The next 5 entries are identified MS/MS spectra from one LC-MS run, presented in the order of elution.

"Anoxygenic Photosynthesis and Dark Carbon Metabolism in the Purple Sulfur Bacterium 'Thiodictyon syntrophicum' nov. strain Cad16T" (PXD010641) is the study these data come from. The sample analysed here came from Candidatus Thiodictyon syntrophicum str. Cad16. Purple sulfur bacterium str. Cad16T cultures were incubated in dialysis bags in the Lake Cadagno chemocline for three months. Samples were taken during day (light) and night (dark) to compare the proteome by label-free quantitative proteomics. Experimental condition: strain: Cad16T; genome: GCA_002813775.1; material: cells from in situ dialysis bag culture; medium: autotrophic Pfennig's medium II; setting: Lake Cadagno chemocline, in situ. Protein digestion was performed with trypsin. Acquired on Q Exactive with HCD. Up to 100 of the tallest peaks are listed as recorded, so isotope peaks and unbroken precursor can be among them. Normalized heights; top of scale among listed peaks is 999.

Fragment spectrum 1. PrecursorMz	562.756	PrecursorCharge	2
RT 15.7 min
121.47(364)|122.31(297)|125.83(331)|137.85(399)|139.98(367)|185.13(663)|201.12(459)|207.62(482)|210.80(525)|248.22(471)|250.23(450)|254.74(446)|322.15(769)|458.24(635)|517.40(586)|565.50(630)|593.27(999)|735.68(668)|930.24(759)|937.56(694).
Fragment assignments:
y2+ 322.15
y5+ 593.27
b2+ 185.13
y4-CH4SO+ 458.24
Best hit: LAAEM[Oxidation]AAEM[Oxidation]R
How sure: strong, 90%
Elemental formula: C44H77N13O17S2

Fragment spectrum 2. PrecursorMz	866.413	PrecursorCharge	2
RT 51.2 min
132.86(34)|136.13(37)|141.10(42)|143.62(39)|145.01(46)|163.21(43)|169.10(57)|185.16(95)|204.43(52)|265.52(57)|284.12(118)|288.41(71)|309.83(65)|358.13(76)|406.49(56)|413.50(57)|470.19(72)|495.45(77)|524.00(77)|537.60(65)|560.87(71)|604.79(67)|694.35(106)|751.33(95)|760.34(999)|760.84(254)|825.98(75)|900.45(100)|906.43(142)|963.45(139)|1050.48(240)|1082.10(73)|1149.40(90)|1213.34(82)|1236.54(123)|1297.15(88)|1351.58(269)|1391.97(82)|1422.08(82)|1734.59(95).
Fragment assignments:
y6+ 694.35
y8+ 906.43
y9+ 963.45
y10+ 1050.48
y12+ 1236.54
y13+ 1351.58
y15++ 760.34
y15-H2O++ 751.33
a2+ 185.16
internal-PA-CO 141.10
internal-PA 169.10
internal-PAD 284.12
internal-PADGE 470.19
y15++ isotope 760.84
Best hit: LVPADGESGPDYGEIGR
How sure: strong, 90%
Elemental formula: C74H114N20O28

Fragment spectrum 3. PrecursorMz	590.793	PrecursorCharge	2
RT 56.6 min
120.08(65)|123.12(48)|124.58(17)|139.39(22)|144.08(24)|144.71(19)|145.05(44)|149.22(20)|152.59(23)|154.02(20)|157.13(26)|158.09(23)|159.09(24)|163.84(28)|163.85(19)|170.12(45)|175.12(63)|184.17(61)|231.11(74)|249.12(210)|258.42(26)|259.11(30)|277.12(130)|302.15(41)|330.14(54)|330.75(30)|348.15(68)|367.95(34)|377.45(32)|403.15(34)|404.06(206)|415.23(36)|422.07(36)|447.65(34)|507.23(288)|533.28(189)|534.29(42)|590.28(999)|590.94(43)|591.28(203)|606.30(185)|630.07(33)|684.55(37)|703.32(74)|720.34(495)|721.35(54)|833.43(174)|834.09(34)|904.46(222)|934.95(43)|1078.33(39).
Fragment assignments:
y1+ 175.12
y4+ 507.23
y5+ 606.30
y6+ 720.34
y7+ 833.43
y8+ 904.46
b2+ 277.12
b3+ 348.15
y1-NH3+ 158.09
y6-NH3+ 703.32
b2-H2O+ 259.11
b3-H2O+ 330.14
a2+ 249.12
imm F 120.08
y6+ isotope 721.35
Best hit: EFAINVSNMR
How sure: very strong, 99%
Elemental formula: C50H81N15O16S

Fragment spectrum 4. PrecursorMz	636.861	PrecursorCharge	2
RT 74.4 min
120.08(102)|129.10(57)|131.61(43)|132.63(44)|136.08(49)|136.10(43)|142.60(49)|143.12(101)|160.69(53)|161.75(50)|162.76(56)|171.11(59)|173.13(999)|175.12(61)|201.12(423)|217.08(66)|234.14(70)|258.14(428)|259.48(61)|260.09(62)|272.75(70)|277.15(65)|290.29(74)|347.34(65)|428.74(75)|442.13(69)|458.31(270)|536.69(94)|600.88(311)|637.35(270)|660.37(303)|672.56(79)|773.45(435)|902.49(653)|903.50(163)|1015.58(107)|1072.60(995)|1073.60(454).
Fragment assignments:
y1+ 175.12
y4+ 458.31
y6+ 660.37
y7+ 773.45
y8+ 902.49
y9+ 1015.58
y10+ 1072.60
b2+ 201.12
b3+ 258.14
a2+ 173.13
internal-GI-CO 143.12
internal-GI 171.11
y8+ isotope 903.50
y10+ isotope 1073.60
Best hit: TVGIEISDLGIR
How sure: very strong, 99%
Elemental formula: C55H97N15O19

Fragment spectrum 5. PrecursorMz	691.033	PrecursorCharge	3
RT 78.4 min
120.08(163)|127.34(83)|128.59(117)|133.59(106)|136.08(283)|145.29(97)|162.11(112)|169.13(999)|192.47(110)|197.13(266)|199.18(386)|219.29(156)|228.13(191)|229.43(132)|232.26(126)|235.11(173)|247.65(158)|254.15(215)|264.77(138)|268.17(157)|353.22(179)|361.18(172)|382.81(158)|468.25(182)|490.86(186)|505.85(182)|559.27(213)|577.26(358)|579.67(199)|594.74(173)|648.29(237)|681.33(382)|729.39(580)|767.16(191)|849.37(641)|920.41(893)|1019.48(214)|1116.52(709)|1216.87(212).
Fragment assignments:
y3+ 361.18
y5+ 577.26
y6+ 648.29
y8+ 849.37
y9+ 920.41
y10+ 1019.48
y11+ 1116.52
a2+ 199.18
internal-PVG 254.15
internal-APV 268.17
internal-PVGV 353.22
imm F 120.08
Best hit: LLPVGVSFAAPVASNASEEGR
How sure: strong, 90%
Elemental formula: C91H147N25O30